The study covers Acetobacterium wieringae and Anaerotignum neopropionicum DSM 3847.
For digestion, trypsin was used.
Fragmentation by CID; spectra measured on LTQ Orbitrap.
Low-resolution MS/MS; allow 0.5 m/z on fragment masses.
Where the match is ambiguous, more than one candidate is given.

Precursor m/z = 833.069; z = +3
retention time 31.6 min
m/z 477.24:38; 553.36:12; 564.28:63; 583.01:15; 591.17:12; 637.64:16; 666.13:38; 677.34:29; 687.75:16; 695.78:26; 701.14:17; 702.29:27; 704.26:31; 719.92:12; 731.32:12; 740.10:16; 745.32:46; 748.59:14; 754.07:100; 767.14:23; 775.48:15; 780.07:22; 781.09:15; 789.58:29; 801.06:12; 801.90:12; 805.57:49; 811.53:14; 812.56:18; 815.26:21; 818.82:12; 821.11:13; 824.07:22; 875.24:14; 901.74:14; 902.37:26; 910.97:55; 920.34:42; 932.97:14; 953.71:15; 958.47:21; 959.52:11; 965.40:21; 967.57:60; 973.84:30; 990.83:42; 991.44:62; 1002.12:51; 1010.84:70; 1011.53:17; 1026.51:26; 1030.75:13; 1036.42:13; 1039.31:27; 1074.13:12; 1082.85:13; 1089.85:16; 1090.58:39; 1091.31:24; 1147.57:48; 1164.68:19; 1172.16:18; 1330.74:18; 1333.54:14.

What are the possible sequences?
THIQNQGWAQGWVADGALSGSEGK - firm, 99%

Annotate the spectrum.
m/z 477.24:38 y_5+; 553.36:12 none; 564.28:63 y_6+; 583.01:15 b_10++; 591.17:12 none; 637.64:16 none; 666.13:38 none; 677.34:29 y_7+; 687.75:16 none; 695.78:26 none; 701.14:17 none; 702.29:27 none; 704.26:31 b_12++; 719.92:12 none; 731.32:12 y_15++ or y_8-NH3+; 740.10:16 none; 745.32:46 none; 748.59:14 none; 754.07:100 b_13++; 767.14:23 y_16++; 775.48:15 none; 780.07:22 none; 781.09:15 none; 789.58:29 b_14++; 801.06:12 none; 801.90:12 none; 805.57:49 y_9+; 811.53:14 none; 812.56:18 none; 815.26:21 none; 818.82:12 none; 821.11:13 none; 824.07:22 none; 875.24:14 none; 901.74:14 none; 902.37:26 none; 910.97:55 b_17++; 920.34:42 y_10+; 932.97:14 none; 953.71:15 none; 958.47:21 b_18-H2O++; 959.52:11 none; 965.40:21 b_8+; 967.57:60 b_18++; 973.84:30 none; 990.83:42 none; 991.44:62 y_11+; 1002.12:51 b_19-H2O++; 1010.84:70 b_19++; 1011.53:17 none; 1026.51:26 none; 1030.75:13 none; 1036.42:13 b_9+; 1039.31:27 none; 1074.13:12 none; 1082.85:13 none; 1089.85:16 none; 1090.58:39 y_12+; 1091.31:24 none; 1147.57:48 b_22++; 1164.68:19 b_10+; 1172.16:18 none; 1330.74:18 none; 1333.54:14 y_14+.

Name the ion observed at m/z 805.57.
The peak at m/z 805.57 is assigned to y_9+, which represents the last 9 residues (GALSGSEGK), charge 1+.

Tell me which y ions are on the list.
y5, y6, y7, y9, y10, y11, y12, y14 and y16.